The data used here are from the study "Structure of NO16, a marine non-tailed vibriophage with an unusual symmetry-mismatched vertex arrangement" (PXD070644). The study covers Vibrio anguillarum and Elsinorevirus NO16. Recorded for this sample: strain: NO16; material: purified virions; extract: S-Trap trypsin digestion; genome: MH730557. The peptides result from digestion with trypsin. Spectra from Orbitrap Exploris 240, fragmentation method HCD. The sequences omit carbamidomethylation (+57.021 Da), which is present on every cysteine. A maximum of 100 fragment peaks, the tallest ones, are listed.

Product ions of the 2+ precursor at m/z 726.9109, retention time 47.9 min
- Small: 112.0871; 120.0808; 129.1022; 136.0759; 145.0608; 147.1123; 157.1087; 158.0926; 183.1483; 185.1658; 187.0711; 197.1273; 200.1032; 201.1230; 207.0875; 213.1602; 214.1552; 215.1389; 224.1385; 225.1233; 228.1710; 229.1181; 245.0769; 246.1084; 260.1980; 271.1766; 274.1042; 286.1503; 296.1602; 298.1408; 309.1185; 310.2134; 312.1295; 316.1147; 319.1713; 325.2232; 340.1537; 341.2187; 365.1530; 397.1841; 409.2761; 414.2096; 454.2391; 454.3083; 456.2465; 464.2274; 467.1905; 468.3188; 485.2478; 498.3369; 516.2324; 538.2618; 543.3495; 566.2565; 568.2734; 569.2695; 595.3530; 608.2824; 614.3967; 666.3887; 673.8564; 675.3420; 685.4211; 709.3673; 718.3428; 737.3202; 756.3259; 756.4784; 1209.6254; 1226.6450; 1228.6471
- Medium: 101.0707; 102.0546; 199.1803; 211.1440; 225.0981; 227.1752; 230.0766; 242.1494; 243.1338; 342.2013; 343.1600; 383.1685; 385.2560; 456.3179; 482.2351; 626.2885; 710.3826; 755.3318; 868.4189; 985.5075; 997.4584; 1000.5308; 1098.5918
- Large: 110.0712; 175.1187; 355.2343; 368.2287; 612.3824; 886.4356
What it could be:
  ILQLVPNNLESGR: very high, 99%
Chemical formula: C63H109N19O20
Neutral mass: 1451.807 Da
Specificity: one end was not made by the enzyme
Stretches of unproven order: P6-N7, N8-E10, S11-G12
Identified fragments: 101.0707: Imm-Q, 102.0546: Imm-E, 112.0871: Imm-R-NH3, 157.1087: y1-H2O, 158.0926: y1-NH3, 175.1187: y1, 199.1803: a2, 227.1752: b2, 274.1042: internal-ESG, 310.2134: internal-LVP, 319.1713: y3, 341.2187: internal-QLV, 355.2343: b3, 468.3188: b4, 568.2734: internal-PNNLE, 675.3420: y6, 868.4189: y8-H2O, 886.4356: y8, 985.5075: y9, 1098.5918: y10, 1209.6254: y11-NH3, 1226.6450: y11